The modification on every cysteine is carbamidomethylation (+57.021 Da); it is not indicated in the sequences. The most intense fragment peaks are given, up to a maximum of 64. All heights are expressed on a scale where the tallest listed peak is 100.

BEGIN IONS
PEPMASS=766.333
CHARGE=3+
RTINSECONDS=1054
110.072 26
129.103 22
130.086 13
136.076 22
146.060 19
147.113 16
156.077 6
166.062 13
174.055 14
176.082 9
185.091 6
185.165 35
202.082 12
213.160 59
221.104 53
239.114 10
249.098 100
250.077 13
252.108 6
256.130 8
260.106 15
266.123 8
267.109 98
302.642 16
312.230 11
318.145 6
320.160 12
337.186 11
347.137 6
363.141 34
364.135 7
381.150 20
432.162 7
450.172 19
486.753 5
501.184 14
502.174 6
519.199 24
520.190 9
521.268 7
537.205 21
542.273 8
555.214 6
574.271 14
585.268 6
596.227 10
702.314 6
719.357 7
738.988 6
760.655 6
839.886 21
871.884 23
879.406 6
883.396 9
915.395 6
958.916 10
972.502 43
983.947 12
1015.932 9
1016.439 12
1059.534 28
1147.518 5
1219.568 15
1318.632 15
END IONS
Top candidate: EHNSSPGYYDGRYWTM[+15.9949]W[+3.9949]K
Probability correct: 0.40
Close rivals: none close
Precursor neutral mass: 2295.977 Da
Assignments:
imm H 110.07
y1-18 129.10
y1-17 130.09
imm Y 136.08
y1 147.11
SP internal 185.09
NS internal 202.08
a2 239.11
b2-18 249.10
HN internal 252.11
b2 267.11
PGY internal 318.15
y2-17 320.16
y2 337.19
b3-18 363.14
b3 381.15
b4-18 450.17
y4-64 521.27
b5-18 537.21
y8-64(2+) 542.27
b5 555.21
y8(2+) 574.27
y4 585.27
prec-17(3+) 760.66
y13-64(2+) 839.89
y13(2+) 871.88
y14-64(2+) 883.40
y14(2+) 915.40
y15(2+) 958.92
y16(2+) 1015.93
y16(2+) iso1 1016.44

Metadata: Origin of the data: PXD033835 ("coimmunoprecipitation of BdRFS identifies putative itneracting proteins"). The sample analysed here came from Brachypodium distachyon. Sample details: material: leaf; health: healthy; extract: co-immunoprecipitation eluate, in-gel trypsin digest. Digestion enzyme: trypsin. These are HCD spectra acquired on Q Exactive HF.